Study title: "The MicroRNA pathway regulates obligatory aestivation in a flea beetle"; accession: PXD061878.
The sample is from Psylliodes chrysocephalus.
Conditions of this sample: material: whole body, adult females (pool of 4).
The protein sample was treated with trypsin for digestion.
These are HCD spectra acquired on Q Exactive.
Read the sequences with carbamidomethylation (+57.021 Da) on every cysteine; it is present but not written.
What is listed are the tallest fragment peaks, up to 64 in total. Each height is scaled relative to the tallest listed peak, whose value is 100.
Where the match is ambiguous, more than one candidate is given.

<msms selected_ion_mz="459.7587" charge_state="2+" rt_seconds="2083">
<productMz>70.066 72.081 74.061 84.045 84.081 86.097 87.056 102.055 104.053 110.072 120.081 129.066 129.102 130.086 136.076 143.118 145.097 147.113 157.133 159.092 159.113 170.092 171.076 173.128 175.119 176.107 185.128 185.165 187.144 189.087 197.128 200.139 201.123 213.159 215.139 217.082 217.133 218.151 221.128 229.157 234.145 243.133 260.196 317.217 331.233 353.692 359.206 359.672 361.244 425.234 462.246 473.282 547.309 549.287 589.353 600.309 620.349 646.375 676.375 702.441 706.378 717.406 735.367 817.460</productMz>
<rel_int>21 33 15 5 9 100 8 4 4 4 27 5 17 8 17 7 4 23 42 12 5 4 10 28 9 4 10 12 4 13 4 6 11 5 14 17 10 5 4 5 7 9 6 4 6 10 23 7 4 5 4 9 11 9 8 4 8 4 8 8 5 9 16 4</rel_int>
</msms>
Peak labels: 147.113 y_1 +K; 260.196 y_2 +I; 361.244 y_3 +T; 589.353 y_5 +DL; 702.441 y_6 +I; 817.460 y_7 +D; 217.082 b_2 +TD; 129.102 y_1-18; 130.086 y_1-17; 229.157 y_4-17^2; 74.061 a_1; 189.087 a_2; 84.081 imm(K-17); 86.097 imm(L/I)
Candidate: TDIDLTIK (confidence 0.99)
Mods: none
Theoretical neutral mass: 917.5070 Da
Share of listed intensity explained: 32%
Bonds covered: 6 of 7
Protein match: Uncharacterized protein (PSYICH_LOCUS333, A0A9P0G6H4)
Residues: 169-176